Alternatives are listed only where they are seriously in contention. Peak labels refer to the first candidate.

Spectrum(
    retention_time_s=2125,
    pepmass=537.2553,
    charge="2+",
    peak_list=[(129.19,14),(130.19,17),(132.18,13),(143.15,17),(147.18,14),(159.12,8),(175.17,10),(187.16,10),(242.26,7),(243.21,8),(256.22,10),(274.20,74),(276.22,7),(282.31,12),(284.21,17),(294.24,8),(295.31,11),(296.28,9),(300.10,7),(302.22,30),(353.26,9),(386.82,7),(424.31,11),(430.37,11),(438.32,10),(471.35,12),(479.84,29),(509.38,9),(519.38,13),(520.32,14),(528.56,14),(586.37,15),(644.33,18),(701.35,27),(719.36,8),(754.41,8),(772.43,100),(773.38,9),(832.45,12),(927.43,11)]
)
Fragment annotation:
y7 772.43
a2 274.20
b2 302.22
y8^2 479.84
y6 701.35
b5 644.33
b2-H2O 284.21
y5 586.37
y1 147.18
prec-H2O^2 528.56
y1-H2O 129.19
y4 430.37
b8 927.43
y7 isotope 773.38
imm. W 159.12
y7-H2O 754.41
y2 276.22
y7^2 386.82
Likeliest peptide: DWADRPGEK, probability 0.99
Molecular formula: C46H68N14O16; Share of listed intensity explained: 64%; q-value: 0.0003

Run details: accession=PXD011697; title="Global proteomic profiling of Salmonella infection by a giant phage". This one is from Salmonella phage SPN3US. Sample details: material: cells; medium: M9CA medium with glucose. Peptides were produced with trypsin as the protease. Instrument of acquisition: Orbitrap Fusion Lumos. Fragment tolerance: 0.5 m/z.